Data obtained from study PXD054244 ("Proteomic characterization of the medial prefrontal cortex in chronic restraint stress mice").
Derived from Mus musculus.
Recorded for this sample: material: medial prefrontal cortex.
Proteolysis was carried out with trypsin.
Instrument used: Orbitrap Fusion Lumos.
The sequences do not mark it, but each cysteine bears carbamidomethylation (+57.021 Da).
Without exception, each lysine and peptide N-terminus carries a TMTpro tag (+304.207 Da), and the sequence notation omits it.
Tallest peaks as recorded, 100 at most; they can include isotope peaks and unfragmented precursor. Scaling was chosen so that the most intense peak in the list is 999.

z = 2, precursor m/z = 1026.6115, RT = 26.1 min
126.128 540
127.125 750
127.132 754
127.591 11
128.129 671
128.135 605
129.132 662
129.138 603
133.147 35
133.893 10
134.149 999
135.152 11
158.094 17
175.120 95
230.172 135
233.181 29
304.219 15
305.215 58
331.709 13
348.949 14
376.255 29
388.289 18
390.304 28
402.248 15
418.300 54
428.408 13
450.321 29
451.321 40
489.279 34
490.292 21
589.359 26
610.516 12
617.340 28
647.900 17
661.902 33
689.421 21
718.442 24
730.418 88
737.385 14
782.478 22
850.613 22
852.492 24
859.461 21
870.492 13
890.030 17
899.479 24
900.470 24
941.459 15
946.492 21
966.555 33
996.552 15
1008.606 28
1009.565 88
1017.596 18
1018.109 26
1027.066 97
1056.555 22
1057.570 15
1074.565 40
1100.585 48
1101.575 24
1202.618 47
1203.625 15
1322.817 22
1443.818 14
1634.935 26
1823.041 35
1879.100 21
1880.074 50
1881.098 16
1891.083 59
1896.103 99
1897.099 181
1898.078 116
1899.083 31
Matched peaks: [(175.120, "y1 +R"), (402.248, "y3 +QV"), (489.279, "y4 +S"), (617.340, "y5 +Q"), (730.418, "y6 +L"), (859.461, "y7 +E"), (946.492, "y8 +S"), (1074.565, "y9 +Q"), (1202.618, "y10 +Q"), (1634.935, "y11 +K"), (418.300, "b1 +L"), (850.613, "b2 +K"), (1322.817, "b6"), (661.902, "b6^2+"), (718.442, "b7^2+ +L"), (782.478, "b8^2+ +Q"), (890.030, "b10^2+ +SQ"), (158.094, "y1-NH3"), (1056.555, "y9-H2O"), (390.304, "a1"), (1017.596, "precursor-H2O^2+"), (1018.109, "precursor-NH3^2+"), (305.215, "cleaved tag"), (126.128, "reporter ion"), (127.125, "reporter ion"), (127.132, "reporter ion"), (128.129, "reporter ion"), (128.135, "reporter ion"), (129.132, "reporter ion"), (129.138, "reporter ion"), (133.147, "reporter ion"), (134.149, "reporter ion"), (135.152, "reporter ion"), (1203.625, "y10 isotope")]
Leading candidate: LKQQSELQSQVR (confidence 0.99)
Molecular formula: C76[13C]14H156N22[15N]4O27
Precursor error: +4.9 ppm
From protein: LIM and SH3 domain protein 1 (Lasp1, Q61792)
Protein's organism: Mus musculus